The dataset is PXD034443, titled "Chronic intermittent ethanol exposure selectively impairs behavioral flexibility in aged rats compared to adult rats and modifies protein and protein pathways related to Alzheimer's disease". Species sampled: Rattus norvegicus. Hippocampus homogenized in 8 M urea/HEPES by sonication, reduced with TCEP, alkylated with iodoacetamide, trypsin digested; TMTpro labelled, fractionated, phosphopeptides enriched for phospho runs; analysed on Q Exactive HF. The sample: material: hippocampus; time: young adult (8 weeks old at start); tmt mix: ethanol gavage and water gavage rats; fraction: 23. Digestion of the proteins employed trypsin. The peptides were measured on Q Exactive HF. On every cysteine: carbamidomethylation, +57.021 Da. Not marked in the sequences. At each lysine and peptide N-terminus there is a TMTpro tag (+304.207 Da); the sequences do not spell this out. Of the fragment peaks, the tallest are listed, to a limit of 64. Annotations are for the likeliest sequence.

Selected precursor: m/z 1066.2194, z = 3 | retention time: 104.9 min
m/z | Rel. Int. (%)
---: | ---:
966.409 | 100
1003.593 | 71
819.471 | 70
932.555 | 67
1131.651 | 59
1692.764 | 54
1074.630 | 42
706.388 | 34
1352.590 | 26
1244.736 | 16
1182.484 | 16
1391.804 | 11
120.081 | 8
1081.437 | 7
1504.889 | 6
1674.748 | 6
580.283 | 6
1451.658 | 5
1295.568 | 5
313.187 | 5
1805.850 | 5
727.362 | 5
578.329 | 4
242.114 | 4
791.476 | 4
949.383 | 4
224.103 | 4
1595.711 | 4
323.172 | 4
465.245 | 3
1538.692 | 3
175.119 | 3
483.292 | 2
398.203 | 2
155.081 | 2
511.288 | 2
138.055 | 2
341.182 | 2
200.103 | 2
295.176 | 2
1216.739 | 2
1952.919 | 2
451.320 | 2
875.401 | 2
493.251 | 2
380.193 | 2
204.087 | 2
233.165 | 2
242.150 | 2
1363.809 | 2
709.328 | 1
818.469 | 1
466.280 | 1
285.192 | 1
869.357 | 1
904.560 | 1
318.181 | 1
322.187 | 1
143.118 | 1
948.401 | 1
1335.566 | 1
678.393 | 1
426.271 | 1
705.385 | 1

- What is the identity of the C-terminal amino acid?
  Arginine (R).

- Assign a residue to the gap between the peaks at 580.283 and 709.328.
  The observed gap, 129.045, agrees with the residue mass of glutamate (E), 129.043.

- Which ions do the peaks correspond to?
  y1 +R at 175.119, y2 +F at 322.187, y4 +GN at 493.251, y5 +S at 580.283, y6 +E at 709.328, y7 +C at 869.357, y8 +P at 966.409, y9 +D at 1081.437, y10 +T at 1182.484, y11 +I at 1295.568, y12 +G at 1352.590, y13 +V at 1451.658, y14 +S at 1538.692, y15 +G at 1595.711, y16 +P at 1692.764, y17 +L at 1805.850, y18 +F at 1952.919, b1 +C at 465.245, b2 +L at 578.329, b3 +Q at 706.388, b4 +I at 819.471, b5 +L at 932.555, b6 +A at 1003.593, b7 +A at 1074.630, b8 +G at 1131.651, b9 +L at 1244.736, b10 +F at 1391.804, b11 +L at 1504.889, y8-H2O at 948.401, y8-NH3 at 949.383, y12-NH3 at 1335.566, y16-H2O at 1674.748, a3 at 678.393, a4 at 791.476, a5 at 904.560, a9 at 1216.739, a10 at 1363.809, internal PG at 155.081, internal AAG at 200.103, internal PGS-H2O at 224.103, internal PGS at 242.114, internal LQ at 242.150, internal LAAG at 313.187, internal GLF at 318.181, internal PGSV at 341.182, internal PGSVG at 398.203, internal QILA at 426.271, internal PGSVGI at 511.288, immonium F at 120.081

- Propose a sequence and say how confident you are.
  CLQILAAGLFLPGSVGITDPCESGNFR
Reliability: high, 99%
Other possibilities: -

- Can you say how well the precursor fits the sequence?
  The deviation from the calculated m/z of 1066.2200 is -0.6 ppm.

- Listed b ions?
  b1, b2, b3, b4, b5, b6, b7, b8, b9, b10 and b11.

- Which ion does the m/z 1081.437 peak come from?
  The signal at m/z 1081.437 corresponds to y9, namely the last 9 residues (DPCESGNFR), charge 1+.

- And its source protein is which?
  Interleukin enhancer-binding factor 2 (Ilf2, Q7TP98), residues 344 to 370.